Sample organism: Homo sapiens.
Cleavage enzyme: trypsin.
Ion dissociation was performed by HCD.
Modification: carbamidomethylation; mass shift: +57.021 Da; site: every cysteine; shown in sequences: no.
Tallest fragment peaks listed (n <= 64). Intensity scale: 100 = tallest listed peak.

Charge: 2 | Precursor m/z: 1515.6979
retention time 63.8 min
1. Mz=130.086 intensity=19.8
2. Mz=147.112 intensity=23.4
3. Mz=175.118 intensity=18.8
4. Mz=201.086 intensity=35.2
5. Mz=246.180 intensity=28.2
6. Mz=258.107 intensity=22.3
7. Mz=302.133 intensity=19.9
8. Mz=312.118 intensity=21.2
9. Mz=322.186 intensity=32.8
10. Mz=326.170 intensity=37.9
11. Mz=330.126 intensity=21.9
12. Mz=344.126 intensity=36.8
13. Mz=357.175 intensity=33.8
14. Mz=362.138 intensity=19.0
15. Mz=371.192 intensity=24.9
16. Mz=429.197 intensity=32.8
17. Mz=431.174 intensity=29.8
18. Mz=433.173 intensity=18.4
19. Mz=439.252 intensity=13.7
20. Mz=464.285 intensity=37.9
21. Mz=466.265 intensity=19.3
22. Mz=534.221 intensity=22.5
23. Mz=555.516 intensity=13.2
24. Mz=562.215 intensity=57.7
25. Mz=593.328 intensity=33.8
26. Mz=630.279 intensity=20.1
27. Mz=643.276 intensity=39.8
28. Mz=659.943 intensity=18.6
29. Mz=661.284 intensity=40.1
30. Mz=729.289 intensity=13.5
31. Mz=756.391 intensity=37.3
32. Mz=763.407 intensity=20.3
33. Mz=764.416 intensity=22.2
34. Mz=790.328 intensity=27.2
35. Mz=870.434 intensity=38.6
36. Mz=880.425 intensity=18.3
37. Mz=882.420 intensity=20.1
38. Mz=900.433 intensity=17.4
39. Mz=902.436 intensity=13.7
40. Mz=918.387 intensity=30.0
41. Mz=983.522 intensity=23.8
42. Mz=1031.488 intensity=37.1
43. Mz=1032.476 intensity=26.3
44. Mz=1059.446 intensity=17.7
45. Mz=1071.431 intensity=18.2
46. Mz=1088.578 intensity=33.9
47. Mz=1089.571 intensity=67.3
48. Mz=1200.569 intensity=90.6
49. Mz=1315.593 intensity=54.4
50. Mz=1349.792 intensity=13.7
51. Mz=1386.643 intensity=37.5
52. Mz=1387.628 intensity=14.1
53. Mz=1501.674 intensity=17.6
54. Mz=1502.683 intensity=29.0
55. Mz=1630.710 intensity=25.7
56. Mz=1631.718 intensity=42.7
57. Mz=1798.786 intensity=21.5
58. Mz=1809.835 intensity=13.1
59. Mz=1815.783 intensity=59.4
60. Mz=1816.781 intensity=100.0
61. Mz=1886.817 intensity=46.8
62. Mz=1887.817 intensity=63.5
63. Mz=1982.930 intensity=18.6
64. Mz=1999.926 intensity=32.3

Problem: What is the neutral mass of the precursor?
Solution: It is 3029.381 Da, since (m/z − 1.00728) × 2 gives that value.

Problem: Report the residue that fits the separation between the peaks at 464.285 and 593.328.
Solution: The residue mass of glutamate (E) is 129.043, which matches the gap of 129.043.

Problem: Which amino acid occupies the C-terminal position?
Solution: Lysine (K).

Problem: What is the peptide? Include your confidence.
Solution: MTEAEVEQLLAGQEDAN(+0.98)GCINYEAFVK
Match confidence: very high, 99%

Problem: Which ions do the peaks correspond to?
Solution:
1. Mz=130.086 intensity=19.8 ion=y1-NH3
2. Mz=147.112 intensity=23.4 ion=y1
3. Mz=175.118 intensity=18.8 ion=unknown
4. Mz=201.086 intensity=35.2 ion=int EA
5. Mz=246.180 intensity=28.2 ion=y2
6. Mz=258.107 intensity=22.3 ion=int EQ
7. Mz=302.133 intensity=19.9 ion=int TEA
8. Mz=312.118 intensity=21.2 ion=unknown
9. Mz=322.186 intensity=32.8 ion=unknown
10. Mz=326.170 intensity=37.9 ion=unknown
11. Mz=330.126 intensity=21.9 ion=unknown
12. Mz=344.126 intensity=36.8 ion=b3-H2O
13. Mz=357.175 intensity=33.8 ion=int VEQ
14. Mz=362.138 intensity=19.0 ion=b3
15. Mz=371.192 intensity=24.9 ion=int EQL
16. Mz=429.197 intensity=32.8 ion=int EAEV
17. Mz=431.174 intensity=29.8 ion=int TEAE
18. Mz=433.173 intensity=18.4 ion=b4
19. Mz=439.252 intensity=13.7 ion=unknown
20. Mz=464.285 intensity=37.9 ion=y4
21. Mz=466.265 intensity=19.3 ion=unknown
22. Mz=534.221 intensity=22.5 ion=a5
23. Mz=555.516 intensity=13.2 ion=unknown
24. Mz=562.215 intensity=57.7 ion=b5
25. Mz=593.328 intensity=33.8 ion=y5
26. Mz=630.279 intensity=20.1 ion=unknown
27. Mz=643.276 intensity=39.8 ion=b6-H2O
28. Mz=659.943 intensity=18.6 ion=unknown
29. Mz=661.284 intensity=40.1 ion=b6
30. Mz=729.289 intensity=13.5 ion=unknown
31. Mz=756.391 intensity=37.3 ion=y6
32. Mz=763.407 intensity=20.3 ion=unknown
33. Mz=764.416 intensity=22.2 ion=unknown
34. Mz=790.328 intensity=27.2 ion=b7
35. Mz=870.434 intensity=38.6 ion=y7
36. Mz=880.425 intensity=18.3 ion=unknown
37. Mz=882.420 intensity=20.1 ion=unknown
38. Mz=900.433 intensity=17.4 ion=unknown
39. Mz=902.436 intensity=13.7 ion=unknown
40. Mz=918.387 intensity=30.0 ion=b8
41. Mz=983.522 intensity=23.8 ion=y8
42. Mz=1031.488 intensity=37.1 ion=b9
43. Mz=1032.476 intensity=26.3 ion=unknown
44. Mz=1059.446 intensity=17.7 ion=unknown
45. Mz=1071.431 intensity=18.2 ion=unknown
46. Mz=1088.578 intensity=33.9 ion=unknown
47. Mz=1089.571 intensity=67.3 ion=unknown
48. Mz=1200.569 intensity=90.6 ion=y10
49. Mz=1315.593 intensity=54.4 ion=y11
50. Mz=1349.792 intensity=13.7 ion=unknown
51. Mz=1386.643 intensity=37.5 ion=y12
52. Mz=1387.628 intensity=14.1 ion=unknown
53. Mz=1501.674 intensity=17.6 ion=y13
54. Mz=1502.683 intensity=29.0 ion=y13 isotope
55. Mz=1630.710 intensity=25.7 ion=y14
56. Mz=1631.718 intensity=42.7 ion=y14 isotope
57. Mz=1798.786 intensity=21.5 ion=y16-NH3
58. Mz=1809.835 intensity=13.1 ion=unknown
59. Mz=1815.783 intensity=59.4 ion=y16
60. Mz=1816.781 intensity=100.0 ion=y16 isotope
61. Mz=1886.817 intensity=46.8 ion=y17
62. Mz=1887.817 intensity=63.5 ion=b18
63. Mz=1982.930 intensity=18.6 ion=unknown
64. Mz=1999.926 intensity=32.3 ion=y18

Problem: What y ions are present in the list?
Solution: y1, y2, y4, y5, y6, y7, y8, y10, y11, y12, y13, y14, y16, y17 and y18.